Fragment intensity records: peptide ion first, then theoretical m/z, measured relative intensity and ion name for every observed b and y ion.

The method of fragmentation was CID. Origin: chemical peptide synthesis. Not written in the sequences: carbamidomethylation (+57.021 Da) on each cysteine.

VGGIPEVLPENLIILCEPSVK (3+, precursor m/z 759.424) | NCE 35
719.339 <100> <y6>
975.534 <85> <y17++>
945.507 <73> <y8>
832.423 <64> <y7>
652.366 <33> <b7>
430.266 <32> <y4>
1218.673 <29> <b12>
559.309 <23> <y5>
1331.757 <19> <b13>
473.257 <16> <y8++>
1058.591 <16> <y9>
707.884 <15> <y12++>
765.451 <15> <b8>
327.203 <14> <b4>
553.298 <14> <b6>
416.715 <12> <y7++>
529.799 <12> <y9++>
812.953 <12> <y14++>
643.363 <11> <y11++>
991.546 <11> <b10>
1089.098 <11> <y20++>
1105.589 <11> <b11>
586.341 <10> <y10++>
1032.077 <10> <y18++>
927.008 <8> <y16++>
360.173 <5> <y6++>
1060.587 <5> <y19++>
1444.841 <5> <b14>
424.255 <3> <b5>
862.503 <3> <b9>
1171.676 <3> <y10>
1557.925 <3> <b15>
246.181 <1> <y2>
280.158 <1> <y5++>
333.213 <1> <y3>
1285.718 <1> <y11>

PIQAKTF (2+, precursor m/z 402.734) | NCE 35
594.325 <100> <y5>
211.144 <42> <b2>
339.203 <24> <b3>
466.266 <24> <y4>
166.086 <21> <y1>
538.335 <20> <b5>
267.134 <18> <y2>
320.195 <13> <b6++>
639.382 <13> <b6>
707.409 <12> <y6>
354.208 <8> <y6++>
410.240 <7> <b4>
395.229 <6> <y3>
297.666 <2> <y5++>

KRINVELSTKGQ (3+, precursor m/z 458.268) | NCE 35
520.273 <100> <y5>
633.357 <79> <y6>
427.266 <43> <b7++>
370.724 <36> <b6++>
521.306 <33> <b9++>
433.241 <25> <y4>
585.354 <22> <b10++>
613.864 <22> <b11++>
512.330 <18> <b4>
622.852 <15> <y11++>
740.441 <13> <b6>
317.182 <12> <y6++>
762.399 <12> <y7>
611.399 <11> <b5>
306.203 <10> <b5++>
431.237 <8> <y8++>
332.193 <6> <y3>
398.287 <6> <b3>
470.782 <6> <b8++>
147.076 <5> <y1>
260.640 <4> <y5++>
285.203 <4> <b2>
204.098 <2> <y2>
256.669 <2> <b4++>
381.703 <2> <y7++>
853.525 <2> <b7>
1041.605 <1> <b9>

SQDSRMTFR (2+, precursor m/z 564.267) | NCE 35
399.208 <100> <y6++>
554.276 <32> <y4>
456.721 <17> <y7++>
953.415 <11> <b8>
912.436 <8> <y7>
175.119 <5> <y1>
423.235 <5> <y3>
797.409 <5> <y6>
331.125 <4> <b3>
806.346 <4> <b7>
216.098 <3> <b2>
520.751 <3> <y8++>
574.258 <3> <b5>
322.187 <2> <y2>
355.692 <2> <y5++>
403.677 <2> <b7++>
477.211 <2> <b8++>
705.298 <2> <b6>
418.157 <1> <b4>

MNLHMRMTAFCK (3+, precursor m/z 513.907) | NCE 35
704.836 <100> <y11++>
647.815 <63> <y10++>
591.272 <56> <y9++>
496.234 <28> <b4>
522.743 <28> <y8++>
508.235 <25> <b8++>
457.712 <21> <b7++>
246.091 <16> <b2>
697.303 <15> <b11++>
626.297 <11> <y5>
617.288 <9> <b10++>
392.191 <7> <b6++>
543.754 <7> <b9++>
359.175 <6> <b3>
454.212 <6> <y3>
525.249 <6> <y4>
627.274 <5> <b5>
307.143 <4> <y2>
757.337 <4> <y6>
227.610 <2> <y3++>
314.141 <2> <b5++>
379.172 <2> <y6++>
783.375 <2> <b6>
313.652 <1> <y5++>
914.416 <1> <b7>

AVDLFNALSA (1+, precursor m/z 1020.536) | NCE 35
844.456 <100> <b8>
931.488 <62> <b9>
731.372 <27> <b7>
660.335 <5> <b6>
622.320 <3> <y6>
475.251 <2> <y5>
546.292 <2> <b5>
735.404 <2> <y7>
850.430 <2> <y8>

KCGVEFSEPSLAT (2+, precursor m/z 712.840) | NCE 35
704.346 <100> <y7>
653.311 <90> <b12++>
937.408 <51> <b8>
488.271 <28> <y5>
617.314 <18> <y6>
1234.577 <15> <b11>
574.265 <10> <b5>
721.334 <9> <b6>
808.366 <9> <b7>
445.223 <6> <b4>
851.415 <5> <y8>
1121.493 <5> <b10>
980.457 <4> <y9>
561.250 <2> <b10++>

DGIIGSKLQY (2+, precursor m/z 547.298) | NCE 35
695.372 <100> <y6>
808.456 <51> <y7>
456.761 <46> <b9++>
912.515 <38> <b9>
286.140 <33> <b3>
399.224 <32> <b4>
638.351 <16> <y5>
784.456 <12> <b8>
182.081 <10> <y1>
551.319 <6> <y4>
461.274 <5> <y8++>
671.372 <5> <b7>
310.140 <4> <y2>
404.732 <3> <y7++>
423.224 <3> <y3>